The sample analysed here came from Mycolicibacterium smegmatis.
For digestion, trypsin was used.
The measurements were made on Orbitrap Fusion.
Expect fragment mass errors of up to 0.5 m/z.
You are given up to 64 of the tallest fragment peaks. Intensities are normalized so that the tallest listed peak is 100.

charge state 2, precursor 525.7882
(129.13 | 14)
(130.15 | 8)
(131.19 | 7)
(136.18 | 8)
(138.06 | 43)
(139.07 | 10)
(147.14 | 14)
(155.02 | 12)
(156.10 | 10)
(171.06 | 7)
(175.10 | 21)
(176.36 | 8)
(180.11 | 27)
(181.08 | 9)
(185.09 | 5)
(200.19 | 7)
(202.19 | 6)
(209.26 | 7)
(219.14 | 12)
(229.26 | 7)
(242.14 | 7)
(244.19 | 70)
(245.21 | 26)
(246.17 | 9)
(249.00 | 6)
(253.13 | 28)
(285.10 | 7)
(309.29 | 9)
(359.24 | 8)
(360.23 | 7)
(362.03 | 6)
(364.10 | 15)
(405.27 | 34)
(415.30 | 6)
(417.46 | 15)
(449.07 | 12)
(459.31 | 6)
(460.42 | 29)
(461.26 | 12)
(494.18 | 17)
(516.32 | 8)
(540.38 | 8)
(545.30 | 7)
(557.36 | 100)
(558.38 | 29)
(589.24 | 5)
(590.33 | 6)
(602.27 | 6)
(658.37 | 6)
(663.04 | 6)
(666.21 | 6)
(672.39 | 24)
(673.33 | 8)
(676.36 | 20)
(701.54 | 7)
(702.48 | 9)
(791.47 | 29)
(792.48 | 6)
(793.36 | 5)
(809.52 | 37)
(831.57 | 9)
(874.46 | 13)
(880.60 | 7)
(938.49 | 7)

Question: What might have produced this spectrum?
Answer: IQHDPLTAR
Estimated confidence: very strong

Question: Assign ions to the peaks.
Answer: 175.10 y1, 460.42 y4, 557.36 y5, 672.39 y6, 809.52 y7, 405.27 y7 2+, 242.14 b2, 494.18 b4, 229.26 y2-NH3, 540.38 y5-NH3, 791.47 y7-H2O, 461.26 y4 iso1, 558.38 y5 iso1, 673.33 y6 iso1